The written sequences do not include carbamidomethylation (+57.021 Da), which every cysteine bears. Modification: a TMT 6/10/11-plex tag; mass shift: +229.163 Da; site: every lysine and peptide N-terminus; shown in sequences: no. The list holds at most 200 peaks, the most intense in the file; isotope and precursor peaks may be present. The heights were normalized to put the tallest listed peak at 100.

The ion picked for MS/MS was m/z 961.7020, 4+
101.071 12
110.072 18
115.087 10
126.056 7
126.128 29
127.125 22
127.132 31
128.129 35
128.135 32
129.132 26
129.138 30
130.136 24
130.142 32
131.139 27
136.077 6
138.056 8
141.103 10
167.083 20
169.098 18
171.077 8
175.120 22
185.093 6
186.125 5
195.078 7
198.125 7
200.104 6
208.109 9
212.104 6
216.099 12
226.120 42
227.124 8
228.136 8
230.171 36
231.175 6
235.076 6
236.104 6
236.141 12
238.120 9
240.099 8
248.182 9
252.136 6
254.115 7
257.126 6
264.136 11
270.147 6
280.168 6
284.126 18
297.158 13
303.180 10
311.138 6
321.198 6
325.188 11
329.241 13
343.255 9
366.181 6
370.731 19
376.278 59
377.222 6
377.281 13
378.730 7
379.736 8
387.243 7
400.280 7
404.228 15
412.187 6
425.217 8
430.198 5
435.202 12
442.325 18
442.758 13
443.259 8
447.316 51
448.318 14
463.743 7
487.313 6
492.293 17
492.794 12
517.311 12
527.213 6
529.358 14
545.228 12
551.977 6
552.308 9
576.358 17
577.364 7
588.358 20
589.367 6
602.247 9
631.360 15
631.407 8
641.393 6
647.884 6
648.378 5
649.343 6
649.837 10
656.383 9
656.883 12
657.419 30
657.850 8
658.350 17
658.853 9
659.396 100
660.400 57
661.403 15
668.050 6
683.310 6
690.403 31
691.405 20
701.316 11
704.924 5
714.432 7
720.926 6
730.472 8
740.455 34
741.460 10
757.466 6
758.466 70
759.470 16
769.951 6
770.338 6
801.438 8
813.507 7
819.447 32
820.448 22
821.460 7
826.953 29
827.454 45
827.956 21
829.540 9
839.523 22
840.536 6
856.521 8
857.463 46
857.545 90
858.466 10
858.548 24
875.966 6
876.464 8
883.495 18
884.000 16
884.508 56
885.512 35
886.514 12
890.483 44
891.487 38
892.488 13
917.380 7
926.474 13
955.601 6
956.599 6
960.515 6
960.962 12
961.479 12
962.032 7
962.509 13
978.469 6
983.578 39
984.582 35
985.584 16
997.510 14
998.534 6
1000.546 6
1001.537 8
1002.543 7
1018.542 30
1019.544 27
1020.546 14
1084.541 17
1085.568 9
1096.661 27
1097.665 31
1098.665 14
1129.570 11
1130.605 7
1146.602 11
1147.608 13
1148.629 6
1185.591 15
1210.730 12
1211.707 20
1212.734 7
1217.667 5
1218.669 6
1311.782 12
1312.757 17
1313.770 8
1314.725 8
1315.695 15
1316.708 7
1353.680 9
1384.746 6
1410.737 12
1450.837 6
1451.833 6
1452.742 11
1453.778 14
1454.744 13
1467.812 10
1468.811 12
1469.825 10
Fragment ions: 175.12 = y1, 303.18 = y2, 404.23 = y3, 517.31 = y4, 631.36 = y5, 329.24 = b1, 442.33 = b2, 529.36 = b3, 657.42 = b4, 758.47 = b5, 926.47 = y8-98, 463.74 = y8-98^2+, 997.51 = y9-98, 1084.54 = y10-98, 1185.59 = y11-98, 1353.68 = y13-98, 740.46 = b5-18, 839.52 = b6-18, 730.47 = a5, 226.12 = GPA internal, 252.14 = PAT-18 internal, 270.15 = PAT internal, 284.13 = PAD internal, 430.20 = PSSGT internal, 101.07 = Q immonium, 230.17 = tag ion, 126.13 = tag reporter, 127.13 = tag reporter, 127.13 = tag reporter, 128.13 = tag reporter, 128.14 = tag reporter, 129.13 = tag reporter, 129.14 = tag reporter, 130.14 = tag reporter, 130.14 = tag reporter, 131.14 = tag reporter, 227.12 = GPA internal isotope, 231.18 = tag ion isotope, 741.46 = b5-18 isotope, 759.47 = b5 isotope
Peptide candidates: {"VLSQTVPSSGTNGVSM(+15.99)PADCTGPATSAS(+79.97)PENLTQR via the M+1 peak": "99%"}
Molecular formula: C151[13C]4H258N44[15N]O62PS2
Calculated mass: 3841.7703 Da
Bonds covered: 10 of 34
Measured neutral mass: 3842.779 Da (M+1 peak)

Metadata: Species sampled: Rattus norvegicus. Sample details: strain: INS-1E; material: cell lysate; medium: Krebs-Ringer bicarbonate HEPES buffer; extract: TiO2 phosphopeptide-enriched; multiplexed conditions: high glucose 16.7 mM and low glucose 2.5 mM at 5, 30 and 60 min. Protein digestion was performed with trypsin. Recorded on LTQ Orbitrap Elite.